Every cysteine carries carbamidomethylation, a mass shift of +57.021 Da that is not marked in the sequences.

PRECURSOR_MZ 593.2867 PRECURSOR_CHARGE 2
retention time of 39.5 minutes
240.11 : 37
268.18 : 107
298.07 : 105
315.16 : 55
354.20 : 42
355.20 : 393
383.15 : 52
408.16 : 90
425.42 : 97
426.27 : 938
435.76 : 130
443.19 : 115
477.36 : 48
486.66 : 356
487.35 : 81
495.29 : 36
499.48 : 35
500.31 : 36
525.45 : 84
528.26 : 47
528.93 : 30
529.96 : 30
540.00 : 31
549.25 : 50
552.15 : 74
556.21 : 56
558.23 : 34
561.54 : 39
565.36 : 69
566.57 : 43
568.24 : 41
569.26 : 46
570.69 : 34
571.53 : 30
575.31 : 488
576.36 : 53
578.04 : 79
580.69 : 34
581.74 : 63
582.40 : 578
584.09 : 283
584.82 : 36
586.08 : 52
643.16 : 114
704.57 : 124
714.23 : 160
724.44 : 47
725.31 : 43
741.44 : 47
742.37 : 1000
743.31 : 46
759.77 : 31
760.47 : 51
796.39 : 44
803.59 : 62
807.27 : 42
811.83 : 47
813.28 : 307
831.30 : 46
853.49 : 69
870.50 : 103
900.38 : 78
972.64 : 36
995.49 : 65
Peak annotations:
268.18  y2
355.20  y3
426.27  y4
525.45  y5
582.40  y6
742.37  y7
870.50  y8
435.76  y8^2
831.30  b8
408.16  y4-18
565.36  y6-17
724.44  y7-18
853.49  y8-17
298.07  b3-18
586.08  b5-18
643.16  b6-18
813.28  b8-18
900.38  b9-18
584.09  p-18^2
Proposed peptides:
* EGEQCGVASLK(+8) (0.99)
Mods: a heavy SILAC label on K11 | Molecular formula: C41[13C]6H80N12[15N]2O19S | Mass error: +0.1 ppm | Backbone bonds with an ion: 7 of 10 | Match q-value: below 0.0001 | Species: Staphylococcus aureus | Neutral mass: 1184.559 Da | Residues the ladder does not order: E1-E3, L10-K11

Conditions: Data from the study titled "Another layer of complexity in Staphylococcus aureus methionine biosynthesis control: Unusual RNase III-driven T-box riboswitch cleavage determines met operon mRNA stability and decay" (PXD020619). Taxon: Staphylococcus aureus subsp. aureus str. Newman. Digestion: trypsin. Fragmentation mode: CID. The fragment scans are low resolution (about ±0.5 m/z).